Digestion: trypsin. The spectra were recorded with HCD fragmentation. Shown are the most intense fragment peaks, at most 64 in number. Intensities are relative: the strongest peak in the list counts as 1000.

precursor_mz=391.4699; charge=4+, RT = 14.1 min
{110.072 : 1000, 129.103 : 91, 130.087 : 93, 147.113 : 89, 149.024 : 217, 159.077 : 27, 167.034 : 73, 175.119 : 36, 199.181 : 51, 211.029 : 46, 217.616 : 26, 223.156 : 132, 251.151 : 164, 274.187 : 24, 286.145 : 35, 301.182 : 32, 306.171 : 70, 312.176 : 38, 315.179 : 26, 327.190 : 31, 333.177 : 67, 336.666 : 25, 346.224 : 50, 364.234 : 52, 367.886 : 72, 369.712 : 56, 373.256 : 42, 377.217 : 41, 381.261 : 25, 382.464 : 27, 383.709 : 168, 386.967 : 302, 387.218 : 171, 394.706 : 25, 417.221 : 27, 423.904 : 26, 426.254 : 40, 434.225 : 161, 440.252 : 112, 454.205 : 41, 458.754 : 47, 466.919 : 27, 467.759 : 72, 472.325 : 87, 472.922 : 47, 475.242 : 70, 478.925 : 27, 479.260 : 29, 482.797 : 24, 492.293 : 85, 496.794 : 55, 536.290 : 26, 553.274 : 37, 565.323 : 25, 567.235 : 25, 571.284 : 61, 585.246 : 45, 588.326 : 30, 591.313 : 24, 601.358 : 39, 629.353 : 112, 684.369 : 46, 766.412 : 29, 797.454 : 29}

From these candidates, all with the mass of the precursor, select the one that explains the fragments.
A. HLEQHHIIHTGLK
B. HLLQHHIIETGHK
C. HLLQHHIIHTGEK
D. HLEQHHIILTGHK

Candidate C, HLLQHHIIHTGEK.

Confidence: very high
Ions assigned: y1 147.113 | y3 333.177 | y4 434.225 | y4(2+) 217.616 | y5 571.284 | y5(2+) 286.145 | y6 684.369 | y7 797.454 | y8(2+) 467.759 | y8(3+) 312.176 | y9(2+) 536.290 | b2 251.151 | b3 364.234 | b4 492.293 | b5 629.353 | b5(2+) 315.179 | b6 766.412 | b6(2+) 383.709 | b7(2+) 440.252 | b8(2+) 496.794 | b9(2+) 565.323 | b9(3+) 377.217 | b12(3+) 472.922 | y1-H2O 129.103 | y1-NH3 130.087 | y5-H2O 553.274 | y8-H2O(2+) 458.754 | y10-H2O(2+) 591.313 | b3-H2O 346.224 | b5-H2O(2+) 306.171 | a2 223.156 | a5 601.358 | precursor-H2O(4+) 386.967 | precursor-NH3(4+) 387.218 | TG internal 159.077 | immonium H 110.072